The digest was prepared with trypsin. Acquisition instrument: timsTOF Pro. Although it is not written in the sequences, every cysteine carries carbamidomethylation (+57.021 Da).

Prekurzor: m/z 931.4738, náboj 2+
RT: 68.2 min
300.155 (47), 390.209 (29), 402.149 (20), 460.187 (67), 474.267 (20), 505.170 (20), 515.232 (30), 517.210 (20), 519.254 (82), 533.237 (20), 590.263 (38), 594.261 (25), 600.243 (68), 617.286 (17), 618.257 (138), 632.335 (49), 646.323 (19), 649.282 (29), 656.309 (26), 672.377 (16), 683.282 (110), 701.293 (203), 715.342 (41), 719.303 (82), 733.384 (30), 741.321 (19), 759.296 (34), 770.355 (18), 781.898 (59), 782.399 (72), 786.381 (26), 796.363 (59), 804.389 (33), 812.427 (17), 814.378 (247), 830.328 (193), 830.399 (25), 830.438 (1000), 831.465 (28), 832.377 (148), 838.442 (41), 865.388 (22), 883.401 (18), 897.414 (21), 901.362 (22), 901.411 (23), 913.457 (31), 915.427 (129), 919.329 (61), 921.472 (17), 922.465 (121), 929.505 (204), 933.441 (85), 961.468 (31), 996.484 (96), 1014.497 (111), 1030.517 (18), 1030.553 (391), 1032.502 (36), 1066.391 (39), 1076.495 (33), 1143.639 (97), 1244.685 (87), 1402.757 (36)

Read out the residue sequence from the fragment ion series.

Precursor m/z 931.4738 at 2+ works out to 1860.933 Da neutral mass.

y series read C-terminus first; origin at water plus a proton (19.018):
y 390.209: +371.191 = residues not identified by this step
y 519.254: +129.045 = E
y 632.335: +113.081 = L/I
y 733.384: +101.049 = T
y 830.438: +97.054 = P
y 929.505: +99.067 = V
y 1030.553: +101.048 = T
y 1143.639: +113.086 = L/I
y 1244.685: +101.046 = T
y 1402.757: +158.072 = a gap (could be A + S, or G + T, in either order)
Delta mass, final y ion to intact peptide (MH+): 459.18 = residues not identified by this step

Take a proton (1.007) as the start and read the b series from the N-terminus:
b 300.155: +299.148 = a gap (could be L/I + W, in either order)
b 460.187: +160.032 = C(+57.02)
b 517.210: +57.023 = G
b 618.257: +101.047 = T
b 719.303: +101.046 = T
b 933.441: +214.138 = a gap (could be L/I + T, in either order)
b 1032.502: +99.061 = V

From these steps alone: [299.148]CGTTLTVPTLE[371.191]. I and L are not distinguished.

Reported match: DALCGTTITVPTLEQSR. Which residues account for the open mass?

299.148 = DAL (calculated 299.148)
371.191 = QSR (calculated 371.192)
Calculated mass 1860.925 Da; observed 1860.933 Da.

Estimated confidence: high
Fragment assignments: y3 390.21 | y4 519.25 | y5 632.34 | y6 733.38 | y7 830.44 | y8 929.51 | y9 1030.55 | y10 1143.64 | y11 1244.69 | y13 1402.76 | y14++ 781.90 | y15++ 838.44 | b3 300.16 | b4 460.19 | b5 517.21 | b6 618.26 | b7 719.30 | b9 933.44 | b10 1032.50 | y7-H2O 812.43 | b6-H2O 600.24 | b7-H2O 701.29 | b8-H2O 814.38 | b9-H2O 915.43 | b10-H2O 1014.50 | a6 590.26 | precursor-H2O++ 922.47 | y14++ 13C 782.40